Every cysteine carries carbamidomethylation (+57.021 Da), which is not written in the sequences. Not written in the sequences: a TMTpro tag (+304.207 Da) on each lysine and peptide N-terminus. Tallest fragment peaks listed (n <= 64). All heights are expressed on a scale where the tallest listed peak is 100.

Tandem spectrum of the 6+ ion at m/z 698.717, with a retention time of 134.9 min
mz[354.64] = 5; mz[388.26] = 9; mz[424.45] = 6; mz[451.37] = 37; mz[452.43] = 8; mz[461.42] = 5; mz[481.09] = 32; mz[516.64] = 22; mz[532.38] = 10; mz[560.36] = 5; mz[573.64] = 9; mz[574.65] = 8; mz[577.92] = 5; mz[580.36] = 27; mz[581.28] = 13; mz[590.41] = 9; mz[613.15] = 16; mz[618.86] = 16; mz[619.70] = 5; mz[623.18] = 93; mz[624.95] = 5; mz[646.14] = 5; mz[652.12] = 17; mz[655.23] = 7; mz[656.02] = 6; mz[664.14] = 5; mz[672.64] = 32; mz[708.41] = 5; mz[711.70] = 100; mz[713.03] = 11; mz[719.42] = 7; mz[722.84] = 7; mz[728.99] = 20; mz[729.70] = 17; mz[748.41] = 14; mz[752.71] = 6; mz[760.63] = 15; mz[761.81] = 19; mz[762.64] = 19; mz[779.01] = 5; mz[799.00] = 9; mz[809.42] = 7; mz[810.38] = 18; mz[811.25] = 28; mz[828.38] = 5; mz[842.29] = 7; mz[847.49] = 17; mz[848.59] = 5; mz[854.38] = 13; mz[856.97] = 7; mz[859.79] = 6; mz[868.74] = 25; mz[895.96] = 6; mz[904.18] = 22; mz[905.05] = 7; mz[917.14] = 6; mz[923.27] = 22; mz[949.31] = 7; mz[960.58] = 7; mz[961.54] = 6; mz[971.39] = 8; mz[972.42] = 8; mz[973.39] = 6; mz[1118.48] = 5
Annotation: y1 (451.37) | y1 isotope (452.43) | b6++ (481.09) | y7++ (577.92) | y2 (580.36) | y2 isotope (581.28) | b3 (590.41) | b9++ (623.18) | b10++ (672.64) | y3 (708.41) | y10++ (711.70) | b4 (719.42) | y14+++ (760.63) | y15+++ (799.00) | y4 (809.42) | b5 (847.49) | b5 isotope (848.59) | b6 (960.58)
Hits:
#1 VSVEQIANVVLYSSDYYVKPVASEETQEK, probability 99%
Mods: only the fixed ones | Formula: C170[13C]21H303N37[15N]6O60 | Share of listed intensity explained: 47% | Bond coverage: 14 of 28 | From protein: S-arrestin (Sag, P20443) | Position in protein: 240-268 | Species: Mus musculus | Measured neutral mass: 4186.258 Da

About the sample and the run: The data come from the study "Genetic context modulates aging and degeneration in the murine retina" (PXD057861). Species sampled: Mus musculus. Proteins were cut into peptides with trypsin. The instrument in this experiment was Orbitrap Eclipse; ions were fragmented by CID. Fragment masses are of low resolution, good to about 0.5 m/z.